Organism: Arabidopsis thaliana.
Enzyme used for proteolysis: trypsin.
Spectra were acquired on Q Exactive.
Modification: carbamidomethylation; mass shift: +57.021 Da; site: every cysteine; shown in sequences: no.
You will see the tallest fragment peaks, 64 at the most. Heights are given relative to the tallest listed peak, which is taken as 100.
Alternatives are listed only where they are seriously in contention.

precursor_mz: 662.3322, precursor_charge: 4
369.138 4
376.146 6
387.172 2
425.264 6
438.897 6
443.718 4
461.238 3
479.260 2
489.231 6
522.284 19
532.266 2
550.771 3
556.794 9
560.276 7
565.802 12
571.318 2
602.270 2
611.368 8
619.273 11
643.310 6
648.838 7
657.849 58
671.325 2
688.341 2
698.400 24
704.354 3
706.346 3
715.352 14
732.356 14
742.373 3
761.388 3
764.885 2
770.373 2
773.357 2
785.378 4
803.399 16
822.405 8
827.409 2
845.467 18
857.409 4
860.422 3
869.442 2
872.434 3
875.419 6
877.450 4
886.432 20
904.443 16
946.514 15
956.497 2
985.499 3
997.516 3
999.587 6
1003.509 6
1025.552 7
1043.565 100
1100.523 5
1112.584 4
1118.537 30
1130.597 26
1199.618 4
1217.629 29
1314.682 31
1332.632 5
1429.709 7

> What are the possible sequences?
  DKPDYLATVDVDPSSPTFSSVIHR	99%

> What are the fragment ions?
425.26: y3, 438.90: y12(3+), 443.72: b8-18(2+), 522.28: y9(2+), 550.77: b10-18(2+), 556.79: y10-18(2+), 560.28: int PDYLA, 565.80: y10(2+), 611.37: y5, 619.27: b5, 648.84: y12-18(2+), 657.85: y12(2+), 698.40: y6, 706.35: b13-18(2+), 715.35: b13(2+), 732.36: b6, 764.89: y14(2+), 785.38: b7-18, 803.40: b7, 822.41: y15(2+), 845.47: y7, 886.43: b8-18, 904.44: b8, 946.51: y8, 985.50: b9-18, 1003.51: b9, 1025.55: y9-18, 1043.57: y9, 1100.52: b10-18, 1112.58: y10-18, 1118.54: b10, 1130.60: y10, 1314.68: y12, 1332.63: b12, 1429.71: b13

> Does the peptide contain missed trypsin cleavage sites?
Missed sites: 0.